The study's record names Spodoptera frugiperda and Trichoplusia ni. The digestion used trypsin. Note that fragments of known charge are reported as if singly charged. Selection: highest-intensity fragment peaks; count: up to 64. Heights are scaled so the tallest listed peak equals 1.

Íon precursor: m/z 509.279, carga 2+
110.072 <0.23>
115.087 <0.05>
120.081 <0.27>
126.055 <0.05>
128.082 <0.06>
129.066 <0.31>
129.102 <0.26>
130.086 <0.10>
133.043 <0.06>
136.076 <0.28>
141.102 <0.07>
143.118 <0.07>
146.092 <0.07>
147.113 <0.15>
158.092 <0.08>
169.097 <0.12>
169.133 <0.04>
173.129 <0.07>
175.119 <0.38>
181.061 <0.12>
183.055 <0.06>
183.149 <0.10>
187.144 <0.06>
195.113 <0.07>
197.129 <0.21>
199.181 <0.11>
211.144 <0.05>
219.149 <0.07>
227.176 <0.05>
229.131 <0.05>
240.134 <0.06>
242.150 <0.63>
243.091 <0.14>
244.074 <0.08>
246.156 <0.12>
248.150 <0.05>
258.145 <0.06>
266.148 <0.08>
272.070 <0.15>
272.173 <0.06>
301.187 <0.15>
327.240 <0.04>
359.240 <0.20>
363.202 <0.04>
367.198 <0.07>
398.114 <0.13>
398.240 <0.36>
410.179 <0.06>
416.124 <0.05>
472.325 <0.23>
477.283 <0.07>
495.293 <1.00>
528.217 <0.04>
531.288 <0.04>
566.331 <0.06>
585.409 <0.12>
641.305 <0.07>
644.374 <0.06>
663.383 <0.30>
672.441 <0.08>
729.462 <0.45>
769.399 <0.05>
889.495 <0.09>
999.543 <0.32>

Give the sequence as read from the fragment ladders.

In neutral form, the 2+ precursor at m/z 509.279 has a mass of 1016.543 Da.

The y series goes from the C-terminus, and its starting value is water plus a proton (19.018):
y1 175.119: +156.101 = R
y2 246.156: +71.037 = A
y3 359.240: +113.084 = L/I
y4 472.325: +113.085 = L/I
y5 585.409: +113.084 = L/I
y6 672.441: +87.032 = S
y7 729.462: +57.021 = G
y8 889.495: +160.033 = C(+57.02)
Step from the final y ion to the whole peptide (MH+): 128.06 = Q

So the match is QC[Carbamidomethyl]GSLLLAR, and its mass works out to 1016.544 Da. The ladders do not distinguish L from I.

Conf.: very high
Ions assigned: 133.043: imm. C(cam) | 158.092: y1-NH3 | 175.119: y1 | 229.131: y2-NH3 | 240.134: int. GSL-H2O | 246.156: y2 | 258.145: int. GSL | 272.070: b2-NH3 | 359.240: y3 | 416.124: b4-NH3 | 472.325: y4 | 585.409: y5 | 641.305: b6-H2O | 672.441: y6 | 729.462: y7 | 889.495: y8